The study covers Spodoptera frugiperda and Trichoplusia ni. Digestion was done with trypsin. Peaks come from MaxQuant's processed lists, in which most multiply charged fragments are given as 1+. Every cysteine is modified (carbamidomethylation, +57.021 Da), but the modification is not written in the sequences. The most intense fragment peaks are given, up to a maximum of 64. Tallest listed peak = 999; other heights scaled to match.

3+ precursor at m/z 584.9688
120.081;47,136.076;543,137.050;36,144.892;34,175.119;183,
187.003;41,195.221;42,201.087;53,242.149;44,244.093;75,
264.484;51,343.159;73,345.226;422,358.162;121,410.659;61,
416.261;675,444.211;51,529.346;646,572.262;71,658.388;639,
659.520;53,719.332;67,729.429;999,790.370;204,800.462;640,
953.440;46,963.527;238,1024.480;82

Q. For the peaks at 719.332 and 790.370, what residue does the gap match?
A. Observed 71.038, residue mass 71.037, matched to alanine (A).

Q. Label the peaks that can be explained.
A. 175.119 [y1] | 345.226 [y3] | 416.261 [y4] | 529.346 [y5] | 658.388 [y6] | 729.429 [y7] | 800.462 [y8] | 963.527 [y9] | 444.211 [b4] | 572.262 [b5] | 719.332 [b6] | 790.370 [b7] | 953.440 [b8] | 1024.480 [b9] | 201.087 [AE internal] | 242.149 [LQ internal] | 120.081 [immonium F] | 136.076 [immonium Y]

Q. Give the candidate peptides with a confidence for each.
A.
#1 DSLQQFAYAAELAGLR: 0.99

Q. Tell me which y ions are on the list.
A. y1, y3, y4, y5, y6, y7, y8 and y9.